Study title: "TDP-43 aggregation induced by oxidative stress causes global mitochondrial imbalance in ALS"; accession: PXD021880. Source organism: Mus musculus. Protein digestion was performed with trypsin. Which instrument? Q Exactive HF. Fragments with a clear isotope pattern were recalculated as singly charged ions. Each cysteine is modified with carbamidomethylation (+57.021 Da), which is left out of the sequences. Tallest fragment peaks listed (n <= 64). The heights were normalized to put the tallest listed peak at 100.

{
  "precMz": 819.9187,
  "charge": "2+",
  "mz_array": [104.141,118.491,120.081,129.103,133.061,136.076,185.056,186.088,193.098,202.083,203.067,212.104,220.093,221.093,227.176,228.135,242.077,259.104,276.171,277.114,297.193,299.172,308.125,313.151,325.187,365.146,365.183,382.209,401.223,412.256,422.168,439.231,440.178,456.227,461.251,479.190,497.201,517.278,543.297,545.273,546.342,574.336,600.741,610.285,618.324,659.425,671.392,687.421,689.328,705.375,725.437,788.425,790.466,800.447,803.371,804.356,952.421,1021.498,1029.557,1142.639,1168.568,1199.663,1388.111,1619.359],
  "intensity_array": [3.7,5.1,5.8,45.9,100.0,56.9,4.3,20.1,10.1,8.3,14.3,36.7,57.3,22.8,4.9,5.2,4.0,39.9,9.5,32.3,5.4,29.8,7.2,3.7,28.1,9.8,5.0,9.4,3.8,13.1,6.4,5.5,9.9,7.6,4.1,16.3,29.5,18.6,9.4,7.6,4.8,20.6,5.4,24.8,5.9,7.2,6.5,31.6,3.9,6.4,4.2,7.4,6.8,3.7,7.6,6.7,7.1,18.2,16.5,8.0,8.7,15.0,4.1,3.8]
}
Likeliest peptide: FKGQILMPNIGYGSN (confidence 0.99)
Theoretical neutral mass: 1637.8236 Da
Error: -0.4 ppm
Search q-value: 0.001
Taxon: Mus musculus
Termini: one end was not made by the enzyme
Order not fixed by the main ion series: F1-K2, G3-Q4, M7-N9
Peak identities: immonium F 120.081 | y1 133.061 | immonium Y 136.076 | GQ internal 186.088 | GY-CO internal 193.098 | y2-H2O 202.083 | y2-NH3 203.067 | PN internal 212.104 | y2 220.093 | GY internal 221.093 | IL internal 227.176 | NI internal 228.135 | y3-H2O 259.104 | b2 276.171 | y3 277.114 | GQI internal 299.172 | YGS internal 308.125 | PNI internal 325.187 | GYGS internal 365.146 | PNIG internal 382.209 | b7-NH3²⁺ 401.223 | GQIL internal 412.256 | y4-H2O 422.168 | y4 440.178 | LMPN internal 456.227 | b4 461.251 | y5-H2O 479.190 | y5 497.201 | PNIGY internal 545.273 | a5 546.342 | b5 574.336 | y6 610.285 | a6 659.425 | b6 687.421 | b7-H2O 800.447 | y8-H2O 803.371 | y8-NH3 804.356 | y9 952.421 | b9 1029.557 | b10 1142.639 | b11 1199.663